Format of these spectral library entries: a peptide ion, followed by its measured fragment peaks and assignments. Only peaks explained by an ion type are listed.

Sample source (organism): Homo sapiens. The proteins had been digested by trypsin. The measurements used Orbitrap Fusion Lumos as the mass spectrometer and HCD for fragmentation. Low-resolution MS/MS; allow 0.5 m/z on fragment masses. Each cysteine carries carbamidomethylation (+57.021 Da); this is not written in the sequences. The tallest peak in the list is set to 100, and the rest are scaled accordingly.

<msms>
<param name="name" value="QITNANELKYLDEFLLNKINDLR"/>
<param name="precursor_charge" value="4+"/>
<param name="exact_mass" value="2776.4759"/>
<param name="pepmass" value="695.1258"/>
<mass_to_charge>158.15 175.02 214.15 225.00 242.19 288.16 315.13 326.09 403.21 493.34 511.38 517.23 630.29 669.81 753.33 754.32 758.50 771.43 866.38 872.66 873.46 883.58 968.46 985.69 1004.50 1098.62</mass_to_charge>
<rel_int>7 19 44 16 9 100 8 13 7 10 8 46 42 8 13 20 12 7 11 27 18 30 8 20 13 10</rel_int>
<ann>"y1-NH3" "y1" "a2" "b2-NH3" "b2" "y2" "a3" "b3-NH3" "y3" "y8++" "b5-NH3" "y4" "y5" "y16+++" "b7-H2O" "b7-NH3 or b19+++" "y6" "b7" "b8-H2O" "y7" "y7 isotope" "y14++" "y8-NH3" "y8" "y16++" "y9"</ann>
</msms>
ID confidence: confident

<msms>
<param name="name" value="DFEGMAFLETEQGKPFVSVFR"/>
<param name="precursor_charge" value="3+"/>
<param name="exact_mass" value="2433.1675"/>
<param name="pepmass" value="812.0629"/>
<mass_to_charge>175.12 234.98 263.12 819.08 851.57 852.42 1164.68 1293.64 1294.61 1394.73 1523.80</mass_to_charge>
<rel_int>11 100 34 10 74 48 25 26 14 11 13</rel_int>
<ann>"y1" "a2" "b2" "y14++" "y7" "y7 isotope" "y10" "y11" "y11 isotope" "y12" "y13"</ann>
</msms>
ID confidence: confident